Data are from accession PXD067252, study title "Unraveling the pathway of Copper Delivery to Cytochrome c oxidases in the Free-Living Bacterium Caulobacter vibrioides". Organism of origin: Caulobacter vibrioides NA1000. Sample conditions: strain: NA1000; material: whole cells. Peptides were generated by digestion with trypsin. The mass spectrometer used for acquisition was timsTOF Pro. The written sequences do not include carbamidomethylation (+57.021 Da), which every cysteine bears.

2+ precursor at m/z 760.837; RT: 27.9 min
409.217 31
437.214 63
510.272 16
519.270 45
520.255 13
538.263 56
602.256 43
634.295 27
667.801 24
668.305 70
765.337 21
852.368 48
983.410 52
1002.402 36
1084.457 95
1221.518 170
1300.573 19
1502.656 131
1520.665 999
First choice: GEIHTMSMDGGVMR
Match confidence: 99%
Alternative assignments: none in contention
Modified residues: none; Intensity explained: 88%; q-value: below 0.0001; Species: Caulobacter vibrioides; Neutral mass: 1519.659 Da; Order not shown by the fragments: G1-E2, G10-R14
Assigned peaks:
  519.270 y5
  634.295 y6
  765.337 y7
  852.368 y8
  983.410 y9
  1084.457 y10
  1221.518 y11
  667.801 y12(2+)
  437.214 b4
  538.263 b5
  1002.402 b9
  602.256 y11-H2O(2+)
  520.255 b5-H2O
  409.217 a4
  1520.665 prec